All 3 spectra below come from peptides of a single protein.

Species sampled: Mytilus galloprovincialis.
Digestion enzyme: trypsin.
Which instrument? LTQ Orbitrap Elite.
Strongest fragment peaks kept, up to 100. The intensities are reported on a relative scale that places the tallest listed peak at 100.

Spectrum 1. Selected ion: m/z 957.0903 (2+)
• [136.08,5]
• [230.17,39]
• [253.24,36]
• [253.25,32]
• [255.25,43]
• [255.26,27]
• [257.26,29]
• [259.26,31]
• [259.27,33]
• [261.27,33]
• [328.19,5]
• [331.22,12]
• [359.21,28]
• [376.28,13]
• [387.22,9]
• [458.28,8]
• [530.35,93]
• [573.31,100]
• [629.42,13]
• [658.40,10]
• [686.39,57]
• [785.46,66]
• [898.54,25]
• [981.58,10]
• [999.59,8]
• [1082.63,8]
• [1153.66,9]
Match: (+229.16)-EVDIVITTALVPGK(+229.16)
ID confidence: very strong, 99%
Fragment ions:
376.28,y(1)
530.35,y(3)
629.42,y(4)
359.21,b(1)
458.28,b(2)
573.31,b(3)
686.39,b(4)
785.46,b(5)
898.54,b(6)
999.59,b(7)
981.58,b(7)-H2O
1082.63,b(8)-H2O
1153.66,b(9)-H2O
331.22,a(1)
658.40,a(4)
328.19,int. VDI
387.22,int. ITTA
230.17,cleaved tag

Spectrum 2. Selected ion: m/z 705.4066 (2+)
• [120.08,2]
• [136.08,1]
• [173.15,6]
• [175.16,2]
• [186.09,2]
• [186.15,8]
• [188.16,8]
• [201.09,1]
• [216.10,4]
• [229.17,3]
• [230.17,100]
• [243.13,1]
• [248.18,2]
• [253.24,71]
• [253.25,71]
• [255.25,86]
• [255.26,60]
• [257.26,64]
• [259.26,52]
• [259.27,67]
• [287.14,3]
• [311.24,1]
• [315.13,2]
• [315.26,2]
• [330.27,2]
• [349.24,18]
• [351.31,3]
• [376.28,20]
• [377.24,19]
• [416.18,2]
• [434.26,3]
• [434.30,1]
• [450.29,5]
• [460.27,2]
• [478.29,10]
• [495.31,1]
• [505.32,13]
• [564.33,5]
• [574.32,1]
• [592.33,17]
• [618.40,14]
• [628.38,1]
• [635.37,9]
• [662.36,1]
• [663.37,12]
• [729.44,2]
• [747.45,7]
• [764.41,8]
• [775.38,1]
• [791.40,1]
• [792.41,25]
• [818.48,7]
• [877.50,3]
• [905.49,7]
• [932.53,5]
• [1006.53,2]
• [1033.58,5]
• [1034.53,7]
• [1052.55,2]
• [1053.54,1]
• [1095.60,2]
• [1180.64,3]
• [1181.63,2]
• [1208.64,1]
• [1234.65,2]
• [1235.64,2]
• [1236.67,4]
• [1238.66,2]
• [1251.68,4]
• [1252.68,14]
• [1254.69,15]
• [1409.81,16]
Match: (+229.16)-FTNAELEK(+229.16)
ID confidence: very strong, 99%
Fragment ions:
376.28,y(1)
505.32,y(2)
618.40,y(3)
747.45,y(4)
818.48,y(5)
932.53,y(6)
1033.58,y(7)
377.24,b(1)
478.29,b(2)
592.33,b(3)
663.37,b(4)
792.41,b(5)
905.49,b(6)
1034.53,b(7)
729.44,y(4)-H2O
460.27,b(2)-H2O
574.32,b(3)-H2O
775.38,b(5)-NH3
349.24,a(1)
450.29,a(2)
564.33,a(3)
635.37,a(4)
764.41,a(5)
877.50,a(6)
1006.53,a(7)
1409.81,precursor
287.14,int. TNA
315.13,int. NAE
416.18,int. TNAE
120.08,Imm-F
230.17,cleaved tag

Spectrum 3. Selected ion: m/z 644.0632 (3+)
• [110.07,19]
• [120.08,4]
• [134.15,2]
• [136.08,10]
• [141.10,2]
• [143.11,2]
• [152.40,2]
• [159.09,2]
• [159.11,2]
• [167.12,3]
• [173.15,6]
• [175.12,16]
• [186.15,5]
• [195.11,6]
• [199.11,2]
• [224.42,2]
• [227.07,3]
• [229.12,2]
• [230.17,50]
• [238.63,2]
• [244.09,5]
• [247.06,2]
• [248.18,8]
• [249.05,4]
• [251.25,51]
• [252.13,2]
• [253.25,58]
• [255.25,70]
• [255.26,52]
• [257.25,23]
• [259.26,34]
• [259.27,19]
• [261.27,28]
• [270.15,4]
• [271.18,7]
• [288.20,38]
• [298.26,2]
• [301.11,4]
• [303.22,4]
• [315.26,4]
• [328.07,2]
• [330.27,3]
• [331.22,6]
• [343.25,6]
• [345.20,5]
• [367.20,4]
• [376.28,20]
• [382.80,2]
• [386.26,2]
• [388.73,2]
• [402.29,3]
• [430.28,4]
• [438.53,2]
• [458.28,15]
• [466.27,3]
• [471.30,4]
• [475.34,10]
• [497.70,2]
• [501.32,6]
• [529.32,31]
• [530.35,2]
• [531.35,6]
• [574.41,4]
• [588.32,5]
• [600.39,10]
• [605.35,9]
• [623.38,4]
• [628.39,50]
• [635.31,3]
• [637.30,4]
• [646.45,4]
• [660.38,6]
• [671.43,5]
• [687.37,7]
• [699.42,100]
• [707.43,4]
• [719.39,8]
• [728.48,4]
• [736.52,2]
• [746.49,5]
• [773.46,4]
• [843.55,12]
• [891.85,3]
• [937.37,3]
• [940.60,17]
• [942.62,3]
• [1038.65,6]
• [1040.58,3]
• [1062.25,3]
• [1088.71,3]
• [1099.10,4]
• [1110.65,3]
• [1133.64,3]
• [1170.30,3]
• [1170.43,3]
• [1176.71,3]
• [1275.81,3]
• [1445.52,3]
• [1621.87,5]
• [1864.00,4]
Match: (+229.16)-LDAVAPPPPPTAVVK(+229.16)
ID confidence: very strong, 99%
Fragment ions:
376.28,y(1)
475.34,y(2)
574.41,y(3)
746.49,y(5)
843.55,y(6)
940.60,y(7)
343.25,b(1)
458.28,b(2)
529.32,b(3)
628.39,b(4)
699.42,b(5)
728.48,y(5)-H2O
315.26,a(1)
430.28,a(2)
501.32,a(3)
600.39,a(4)
671.43,a(5)
252.13,int. PTA-H2O
270.15,int. PTA
367.20,int. PPTA
466.27,int. PPTAV
230.17,cleaved tag

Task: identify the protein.
NAD(P) transhydrogenase, mitochondrial (MGAL_10B079845, A0A8B6HSX3).

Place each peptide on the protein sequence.
FTNAELEK (96-103), EVDIVITTALVPGK (302-315), LDAVAPPPPPTAVVK (426-440).

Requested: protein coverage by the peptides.
Out of 1068 residues, 37; that is 3%.